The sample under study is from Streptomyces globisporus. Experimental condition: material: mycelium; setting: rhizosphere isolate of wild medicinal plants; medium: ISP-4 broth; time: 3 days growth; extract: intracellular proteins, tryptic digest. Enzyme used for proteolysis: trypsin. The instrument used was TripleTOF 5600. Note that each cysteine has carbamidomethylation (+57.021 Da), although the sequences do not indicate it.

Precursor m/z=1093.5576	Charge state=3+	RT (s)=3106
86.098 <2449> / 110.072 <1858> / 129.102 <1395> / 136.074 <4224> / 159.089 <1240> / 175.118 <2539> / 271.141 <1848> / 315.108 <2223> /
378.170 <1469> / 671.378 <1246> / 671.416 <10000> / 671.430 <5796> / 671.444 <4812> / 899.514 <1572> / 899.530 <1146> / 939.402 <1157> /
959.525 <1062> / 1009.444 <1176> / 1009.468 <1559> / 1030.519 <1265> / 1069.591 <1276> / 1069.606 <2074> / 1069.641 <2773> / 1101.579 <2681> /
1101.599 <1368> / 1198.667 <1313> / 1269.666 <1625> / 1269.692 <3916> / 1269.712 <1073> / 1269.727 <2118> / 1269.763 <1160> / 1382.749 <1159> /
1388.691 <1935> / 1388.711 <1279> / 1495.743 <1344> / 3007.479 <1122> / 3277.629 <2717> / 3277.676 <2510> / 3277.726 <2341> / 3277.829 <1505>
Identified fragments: no ion series assigned
Interpretation: unidentified
Neutral mass: 3277.651 Da